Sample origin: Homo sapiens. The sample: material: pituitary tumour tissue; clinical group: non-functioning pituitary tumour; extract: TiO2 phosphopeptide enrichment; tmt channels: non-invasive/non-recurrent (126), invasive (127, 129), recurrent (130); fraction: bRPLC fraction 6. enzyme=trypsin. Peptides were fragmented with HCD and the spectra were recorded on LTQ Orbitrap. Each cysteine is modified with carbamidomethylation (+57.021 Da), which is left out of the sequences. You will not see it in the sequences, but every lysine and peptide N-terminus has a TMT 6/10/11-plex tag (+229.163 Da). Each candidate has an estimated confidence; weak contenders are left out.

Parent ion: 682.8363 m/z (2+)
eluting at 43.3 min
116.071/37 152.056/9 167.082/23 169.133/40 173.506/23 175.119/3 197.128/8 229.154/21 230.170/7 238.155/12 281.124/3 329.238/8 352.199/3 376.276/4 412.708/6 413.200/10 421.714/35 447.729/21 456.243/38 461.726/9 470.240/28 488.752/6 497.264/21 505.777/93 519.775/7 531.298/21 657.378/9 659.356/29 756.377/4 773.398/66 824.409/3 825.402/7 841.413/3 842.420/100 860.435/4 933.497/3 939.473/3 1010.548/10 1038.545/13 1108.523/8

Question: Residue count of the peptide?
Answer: 10 residues in total.

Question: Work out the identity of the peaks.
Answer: 116.071 y1+; 229.154 y2+; 230.170 cleaved tag; 329.238 b1+; 531.298 b3+; 659.356 b4+; 756.377 b5-NH3+; 773.398 b5+; 842.420 b6-H3PO4+; 939.473 b7-H3PO4+; 1038.545 b8-H3PO4+

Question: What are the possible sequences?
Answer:
1. VSDQNS(+79.97)PVLP (confidence 99%)

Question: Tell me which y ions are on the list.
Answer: y1 and y2.

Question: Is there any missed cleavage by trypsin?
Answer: None were missed.